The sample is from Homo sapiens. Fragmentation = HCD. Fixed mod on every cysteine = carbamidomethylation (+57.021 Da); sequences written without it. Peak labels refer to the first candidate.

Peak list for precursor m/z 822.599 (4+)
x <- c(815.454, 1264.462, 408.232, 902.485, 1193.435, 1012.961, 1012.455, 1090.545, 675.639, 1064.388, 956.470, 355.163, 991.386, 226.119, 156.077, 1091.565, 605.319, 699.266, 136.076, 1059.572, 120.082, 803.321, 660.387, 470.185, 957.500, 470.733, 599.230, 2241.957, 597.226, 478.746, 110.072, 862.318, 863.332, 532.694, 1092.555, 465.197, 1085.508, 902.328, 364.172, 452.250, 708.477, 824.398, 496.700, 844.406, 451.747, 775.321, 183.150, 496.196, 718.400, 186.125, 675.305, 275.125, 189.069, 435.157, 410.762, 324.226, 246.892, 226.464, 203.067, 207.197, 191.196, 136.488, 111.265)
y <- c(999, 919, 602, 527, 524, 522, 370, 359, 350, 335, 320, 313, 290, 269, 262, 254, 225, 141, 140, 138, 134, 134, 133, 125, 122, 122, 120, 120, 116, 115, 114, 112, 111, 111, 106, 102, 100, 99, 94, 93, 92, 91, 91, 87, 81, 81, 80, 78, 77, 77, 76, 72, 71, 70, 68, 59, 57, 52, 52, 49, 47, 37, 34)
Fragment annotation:
110.072	immonium H
120.082	immonium F
136.076	immonium Y
156.077	y1
189.069	int. MG
203.067	int. SD
226.119	int. PQ
275.125	y2-H2O
355.163	int. PQE
364.172	y3
408.232	y7^2
451.747	y8^2
452.250	y8^2 M+1
532.694	b9^2
597.226	b10^2
599.230	int. PQEDE
605.319	y5
660.387	int. PLLQAH
675.305	y18^3
699.266	b6
718.400	y6
815.454	y7
862.318	b7
902.485	y8
1012.455	y18^2
1012.961	y18^2 M+1
1064.388	b9
1090.545	y10
1193.435	b10
1264.462	b11
Proposed sequence: SSEEHEYSDEAPQEDEGFMGMSPLLQAHH [0.90]
Calculated mass: 3286.3455 Da | Explained intensity: 68% | Bonds covered: 12 of 28 | Precursor neutral mass: 3286.367 Da | Residues the ladder does not order: S1-E6, S8-D9, P12-M19, G20-M21, L25-Q26, A27-H28